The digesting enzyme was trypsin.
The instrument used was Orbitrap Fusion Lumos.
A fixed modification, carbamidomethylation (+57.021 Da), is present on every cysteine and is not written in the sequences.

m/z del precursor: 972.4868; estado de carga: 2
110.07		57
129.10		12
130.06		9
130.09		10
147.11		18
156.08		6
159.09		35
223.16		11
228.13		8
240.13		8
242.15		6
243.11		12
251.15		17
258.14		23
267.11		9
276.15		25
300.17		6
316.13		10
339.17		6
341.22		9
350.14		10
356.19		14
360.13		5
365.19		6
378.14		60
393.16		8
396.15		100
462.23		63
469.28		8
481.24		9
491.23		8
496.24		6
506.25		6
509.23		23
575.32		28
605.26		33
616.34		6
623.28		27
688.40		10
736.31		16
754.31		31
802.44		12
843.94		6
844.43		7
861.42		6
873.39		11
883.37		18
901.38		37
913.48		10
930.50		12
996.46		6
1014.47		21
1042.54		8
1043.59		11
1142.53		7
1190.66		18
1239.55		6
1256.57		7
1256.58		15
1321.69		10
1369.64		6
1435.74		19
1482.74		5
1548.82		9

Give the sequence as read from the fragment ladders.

The precursor, m/z 972.4868 with charge state 2+, has neutral mass 1942.959 Da.

y ladder, read from the C-terminal end, beginning with water plus a proton (19.018):
y1 147.11: +128.09 = K
y2 276.15: +129.04 = E
y3 462.23: +186.08 = W
y4 575.32: +113.09 = L/I
y5 688.40: +113.08 = L/I
y6 802.44: +114.04 = N
y7 930.50: +128.06 = Q
y8 1043.59: +113.09 = L/I
y9 1190.66: +147.07 = F
y10 1321.69: +131.03 = M
y11 1435.74: +114.05 = N
y12 1548.82: +113.08 = L/I
Whole peptide (MH+) minus the last y ion: 395.15 = a stretch that the mass alone does not identify

b series, reading in from the N-terminus, initial value a proton (1.007):
b? 396.15: +395.14 = a stretch that the mass alone does not identify
b? 509.23: +113.08 = L/I
b? 623.28: +114.05 = N
b? 754.31: +131.03 = M
b? 901.38: +147.07 = F
b? 1014.47: +113.09 = L/I
b? 1142.53: +128.06 = Q
b? 1256.58: +114.05 = N
b? 1482.74: +226.16 = tentatively L/I + L/I
The whole peptide (MH+ - H2O) lies 443.22 above the last b ion, matching a stretch that the mass alone does not identify

What the steps support is <395.14>LNMFLQNLLWEK; they leave the rest open. I and L are not distinguished.

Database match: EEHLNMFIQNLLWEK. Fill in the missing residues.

EEH accounts for the 395.14 gap (calc. 395.144).
Total: 1942.961 Da calculated, 1942.959 Da from the precursor.

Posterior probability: 0.99
Peak annotations: 396.15 b3; 462.23 y3; 378.14 b3-18; 110.07 immonium H; 901.38 b7; 159.09 immonium W; 605.26 b5-18; 754.31 b6; 575.32 y4; 623.28 b5; 276.15 y2; 258.14 y2-18; 509.23 b4; 1014.47 b8; 1435.74 y11; 147.11 y1; 883.37 b7-18; 1190.66 y9; 251.15 int HL; 736.31 b6-18; 1256.58 b10; 356.19 int IQN; 243.11 int QN; 129.10 y1-18; 802.44 y6; 930.50 y7; 223.16 int HL-28; 873.39 a7; 1043.59 y8; 130.09 y1-17; 316.13 int WE; 1321.69 y10; 913.48 y7-17; 688.40 y5; 1548.82 y12; 481.24 a4; 267.11 int EH; 341.22 int NLL; 469.28 int IQNL; 228.13 int LN; 491.23 b4-18; 393.16 int NMF; 1142.53 b9; 300.17 int LW; 996.46 b8-18; 365.19 int HLN; 1239.55 b10-17; 242.15 int IQ; 506.25 int LNMF; 496.24 int HLNM; 1482.74 b12